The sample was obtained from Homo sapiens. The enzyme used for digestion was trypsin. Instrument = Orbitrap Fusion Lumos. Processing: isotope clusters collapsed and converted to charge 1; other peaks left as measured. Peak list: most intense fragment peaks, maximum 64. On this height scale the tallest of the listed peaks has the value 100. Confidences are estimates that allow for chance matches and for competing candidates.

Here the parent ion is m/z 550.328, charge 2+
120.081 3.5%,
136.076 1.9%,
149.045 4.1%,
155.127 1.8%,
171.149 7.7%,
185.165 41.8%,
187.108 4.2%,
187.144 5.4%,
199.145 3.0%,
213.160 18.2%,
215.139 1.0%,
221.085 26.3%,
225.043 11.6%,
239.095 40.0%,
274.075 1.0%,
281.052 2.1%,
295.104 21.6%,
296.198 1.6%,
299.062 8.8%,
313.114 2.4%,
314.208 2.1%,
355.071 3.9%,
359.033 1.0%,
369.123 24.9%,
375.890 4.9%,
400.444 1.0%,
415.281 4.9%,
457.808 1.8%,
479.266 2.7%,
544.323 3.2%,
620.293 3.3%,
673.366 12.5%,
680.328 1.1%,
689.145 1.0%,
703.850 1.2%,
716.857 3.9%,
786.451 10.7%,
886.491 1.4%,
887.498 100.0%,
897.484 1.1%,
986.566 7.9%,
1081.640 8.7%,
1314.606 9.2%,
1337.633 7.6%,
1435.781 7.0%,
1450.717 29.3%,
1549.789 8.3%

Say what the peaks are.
[(155.127, "y1 +K[+8.0142]"), (415.281, "y3 +FL"), (544.323, "y4 +E"), (673.366, "y5 +E"), (786.451, "y6 +L"), (887.498, "y7 +T"), (986.566, "y8 +V"), (213.160, "b2 +LV"), (314.208, "b3 +T"), (296.198, "b3-H2O"), (185.165, "a2"), (187.144, "internal TL-CO"), (215.139, "internal TL"), (120.081, "imm. F")]

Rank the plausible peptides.
LVTLEEFLK[+8.0142]
Estimated confidence: secure, 99%

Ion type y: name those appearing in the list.
y1, y3, y4, y5, y6, y7 and y8.

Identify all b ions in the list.
b2 and b3.

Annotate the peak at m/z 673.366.
The signal at m/z 673.366 is annotated y5: the last 5 residues (EEFLK), charge 1+.

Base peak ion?
m/z 887.498 is due to y7, that is, the last 7 residues (TLEEFLK), charge 1+.